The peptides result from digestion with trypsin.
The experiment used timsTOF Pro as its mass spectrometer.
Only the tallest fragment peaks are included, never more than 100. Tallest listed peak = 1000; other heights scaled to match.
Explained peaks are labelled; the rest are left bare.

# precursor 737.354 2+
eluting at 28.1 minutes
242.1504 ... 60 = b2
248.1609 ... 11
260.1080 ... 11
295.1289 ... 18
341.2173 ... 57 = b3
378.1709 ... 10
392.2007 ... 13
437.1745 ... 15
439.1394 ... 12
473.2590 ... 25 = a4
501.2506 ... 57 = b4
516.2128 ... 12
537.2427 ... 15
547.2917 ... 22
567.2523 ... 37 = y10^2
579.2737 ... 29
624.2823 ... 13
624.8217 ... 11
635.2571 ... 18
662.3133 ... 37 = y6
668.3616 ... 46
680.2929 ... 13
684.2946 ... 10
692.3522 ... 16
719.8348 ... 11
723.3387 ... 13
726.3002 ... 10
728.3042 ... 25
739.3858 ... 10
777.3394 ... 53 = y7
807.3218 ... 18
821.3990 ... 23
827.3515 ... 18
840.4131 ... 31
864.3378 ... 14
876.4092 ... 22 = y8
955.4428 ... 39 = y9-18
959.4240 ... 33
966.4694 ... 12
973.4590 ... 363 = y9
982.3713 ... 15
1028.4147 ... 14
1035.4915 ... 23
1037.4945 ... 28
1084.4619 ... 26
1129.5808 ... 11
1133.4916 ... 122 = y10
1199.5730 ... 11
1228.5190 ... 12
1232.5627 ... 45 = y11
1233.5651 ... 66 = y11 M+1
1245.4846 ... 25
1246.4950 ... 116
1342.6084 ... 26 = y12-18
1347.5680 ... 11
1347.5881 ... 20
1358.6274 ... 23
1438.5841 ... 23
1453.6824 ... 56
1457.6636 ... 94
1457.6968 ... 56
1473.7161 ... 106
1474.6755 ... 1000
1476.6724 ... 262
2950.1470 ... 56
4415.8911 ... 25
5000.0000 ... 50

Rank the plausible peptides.
LQVC(+57.02)PVDDNTNAK 0.99

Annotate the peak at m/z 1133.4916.
The ion observed at m/z 1133.4916 is y10. It represents the last 10 residues (CPVDDNTNAK), charge 1+.

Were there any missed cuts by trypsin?
It has none.